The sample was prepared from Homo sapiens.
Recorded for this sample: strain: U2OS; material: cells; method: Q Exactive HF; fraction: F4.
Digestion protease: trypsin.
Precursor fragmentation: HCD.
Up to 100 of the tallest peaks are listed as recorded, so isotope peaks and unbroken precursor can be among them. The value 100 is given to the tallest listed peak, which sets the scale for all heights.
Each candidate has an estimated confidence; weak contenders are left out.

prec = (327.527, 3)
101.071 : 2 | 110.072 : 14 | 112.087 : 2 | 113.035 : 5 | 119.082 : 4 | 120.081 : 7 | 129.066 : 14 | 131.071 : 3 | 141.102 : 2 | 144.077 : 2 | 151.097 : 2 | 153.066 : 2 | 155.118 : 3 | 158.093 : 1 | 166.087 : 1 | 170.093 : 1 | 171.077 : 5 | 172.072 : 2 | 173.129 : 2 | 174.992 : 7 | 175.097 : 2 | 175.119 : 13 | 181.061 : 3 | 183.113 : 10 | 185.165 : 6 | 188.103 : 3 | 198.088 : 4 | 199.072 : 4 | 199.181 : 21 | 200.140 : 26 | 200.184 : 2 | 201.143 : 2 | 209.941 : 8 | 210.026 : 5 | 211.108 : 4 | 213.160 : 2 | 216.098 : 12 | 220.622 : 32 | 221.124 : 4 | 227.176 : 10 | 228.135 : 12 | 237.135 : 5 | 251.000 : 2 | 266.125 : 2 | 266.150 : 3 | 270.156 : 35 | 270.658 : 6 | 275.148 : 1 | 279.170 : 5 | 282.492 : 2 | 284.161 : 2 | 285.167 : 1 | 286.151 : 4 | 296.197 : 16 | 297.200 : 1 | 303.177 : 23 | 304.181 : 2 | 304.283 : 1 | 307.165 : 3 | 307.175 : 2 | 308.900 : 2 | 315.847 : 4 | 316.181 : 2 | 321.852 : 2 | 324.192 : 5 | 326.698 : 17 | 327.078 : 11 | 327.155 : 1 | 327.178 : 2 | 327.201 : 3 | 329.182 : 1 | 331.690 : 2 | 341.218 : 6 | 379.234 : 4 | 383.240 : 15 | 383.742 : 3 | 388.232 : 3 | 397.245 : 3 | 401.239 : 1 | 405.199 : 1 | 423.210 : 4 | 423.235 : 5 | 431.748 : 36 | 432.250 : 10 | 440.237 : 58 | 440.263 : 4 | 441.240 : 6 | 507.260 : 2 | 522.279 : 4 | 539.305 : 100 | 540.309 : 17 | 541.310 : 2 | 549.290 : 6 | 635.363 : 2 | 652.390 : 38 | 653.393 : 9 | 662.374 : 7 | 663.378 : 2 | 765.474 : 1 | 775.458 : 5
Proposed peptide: TNLIVHQR
Probability correct: 0.85
Other candidates: other (0.15)
Modified residues: none; Formula: C42H73N15O12; Theoretical neutral mass: 979.5563 Da; Explained intensity: 72%; Protein: Zinc finger protein 567 (ZNF567, Q8N184); Organism: Homo sapiens
Fragment matches:
101.071,imm. Q
110.072,imm. H
112.087,imm. R-NH3
158.093,y1-NH3
175.119,y1
185.165,internal IV-CO
188.103,a2
198.088,b2-H2O
199.072,b2-NH3
199.181,internal LI-CO
200.140,internal NL-CO
200.184,internal LI-CO iso1
201.143,internal NL-CO iso1
213.160,internal IV
216.098,b2
220.622,y3(2+)
221.124,y3(2+) iso1
227.176,internal LI
228.135,internal NL
237.135,internal VH
266.125,internal HQ
270.156,y4(2+)
270.658,y4(2+) iso1
285.167,y2-H2O
286.151,y2-NH3
303.177,y2
304.181,y2 iso1
321.852,precursor-NH3(3+)
329.182,b3
341.218,internal NLI
383.240,y6(2+)
383.742,y6(2+) iso1
423.210,y3-NH3
431.748,y7-NH3(2+)
432.250,y7-NH3(2+) iso1
440.237,y3
440.263,y7(2+)
441.240,y3 iso1
522.279,y4-NH3
539.305,y4
540.309,y4 iso1
541.310,y4 iso2
635.363,y5-NH3
652.390,y5
653.393,y5 iso1
765.474,y6